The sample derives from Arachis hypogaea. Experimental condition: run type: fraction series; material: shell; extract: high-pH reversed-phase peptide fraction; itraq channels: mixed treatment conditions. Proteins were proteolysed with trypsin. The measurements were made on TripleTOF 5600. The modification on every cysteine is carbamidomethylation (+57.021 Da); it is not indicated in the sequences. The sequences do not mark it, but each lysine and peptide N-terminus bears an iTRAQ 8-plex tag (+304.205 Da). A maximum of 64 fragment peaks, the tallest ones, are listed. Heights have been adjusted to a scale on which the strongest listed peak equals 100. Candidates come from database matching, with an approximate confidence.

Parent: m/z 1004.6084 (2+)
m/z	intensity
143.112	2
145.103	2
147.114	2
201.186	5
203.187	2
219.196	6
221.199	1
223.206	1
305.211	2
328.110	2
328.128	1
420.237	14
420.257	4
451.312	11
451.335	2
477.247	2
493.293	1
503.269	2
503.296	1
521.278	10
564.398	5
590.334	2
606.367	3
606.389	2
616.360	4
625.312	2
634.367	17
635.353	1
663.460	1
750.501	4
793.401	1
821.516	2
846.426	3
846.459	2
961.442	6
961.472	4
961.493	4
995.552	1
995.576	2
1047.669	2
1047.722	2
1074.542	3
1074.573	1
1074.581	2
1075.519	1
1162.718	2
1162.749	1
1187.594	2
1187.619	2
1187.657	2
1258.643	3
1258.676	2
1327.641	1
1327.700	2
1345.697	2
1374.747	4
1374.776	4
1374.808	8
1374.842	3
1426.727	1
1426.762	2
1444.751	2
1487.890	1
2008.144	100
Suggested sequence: DTLPDDLLASVLK [secure]
Mods: only the fixed ones
Monoisotopic mass: 2007.1713 Da
Precursor error: +15.4 ppm
Matched intensity: 38%
Backbone bonds with an ion: 11 of 12
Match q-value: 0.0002
Peak assignments:
305.211 → tag ion
328.110 → internal-PDD
420.237 → b(1)+
451.312 → y(1)+
493.293 → a(2)+
503.269 → b(2)-H2O+
521.278 → b(2)+
564.398 → y(2)+
606.367 → a(3)+
616.360 → b(3)-H2O+
625.312 → internal-PDDLLA
634.367 → b(3)+
663.460 → y(3)+
750.501 → y(4)+
846.459 → b(5)+
961.472 → b(6)+
995.576 → parent-H2O++
1047.722 → y(7)+
1074.573 → b(7)+
1162.749 → y(8)+
1187.657 → b(8)+
1258.676 → b(9)+
1327.700 → b(10)-H2O+
1345.697 → b(10)+
1374.808 → y(10)+
1426.762 → b(11)-H2O+
1444.751 → b(11)+
1487.890 → y(11)+